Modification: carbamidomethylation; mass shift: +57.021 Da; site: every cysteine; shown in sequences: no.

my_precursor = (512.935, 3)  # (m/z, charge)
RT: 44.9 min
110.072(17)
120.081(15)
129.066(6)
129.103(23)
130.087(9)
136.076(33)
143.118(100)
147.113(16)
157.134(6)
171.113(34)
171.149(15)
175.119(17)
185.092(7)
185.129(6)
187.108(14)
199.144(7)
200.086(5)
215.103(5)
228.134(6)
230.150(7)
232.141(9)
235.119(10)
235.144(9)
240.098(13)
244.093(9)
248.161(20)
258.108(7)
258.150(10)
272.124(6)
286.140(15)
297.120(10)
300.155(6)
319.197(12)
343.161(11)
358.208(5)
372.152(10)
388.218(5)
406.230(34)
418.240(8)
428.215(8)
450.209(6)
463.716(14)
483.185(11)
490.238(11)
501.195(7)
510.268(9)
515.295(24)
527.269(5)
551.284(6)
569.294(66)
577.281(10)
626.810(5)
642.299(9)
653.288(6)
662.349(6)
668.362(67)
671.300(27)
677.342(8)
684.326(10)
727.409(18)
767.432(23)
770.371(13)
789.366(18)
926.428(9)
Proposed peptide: AVEQGADVVVYSATK
Match confidence: firm
Bond coverage: 11 of 14
From protein: O-succinylhomoserine sulfhydrylase (metZ, A1BA18)
Organism: Paracoccus denitrificans
Neutral mass: 1535.783 Da
What each peak is: int GA (129.07), y1-H2O (129.10), y1-NH3 (130.09), imm Y (136.08), a2 (143.12), y1 (147.11), b2 (171.11), int VV-CO (171.15), int DV-CO (187.11), int VV (199.14), int DV (215.10), y2-H2O (230.15), int EQ-H2O (240.10), int GAD (244.09), y2 (248.16), int EQ (258.11), int ADV (286.14), b3 (300.16), y3 (319.20), int GADV (343.16), int QGAD (372.15), y4-H2O (388.22), y4 (406.23), b4 (428.22), y5-H2O (551.28), y5 (569.29), b7-H2O (653.29), y6 (668.36), b7 (671.30), y7 (767.43), b8 (770.37)

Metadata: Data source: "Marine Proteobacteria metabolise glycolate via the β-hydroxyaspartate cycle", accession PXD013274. The analysed material came from Paracoccus denitrificans PD1222. Sample conditions: strain: PD1222; material: cells; time: mid-exponential phase; extract: SDS lysate, tryptic peptides (SP3). Enzyme used for proteolysis: trypsin. These spectra were measured on Q Exactive.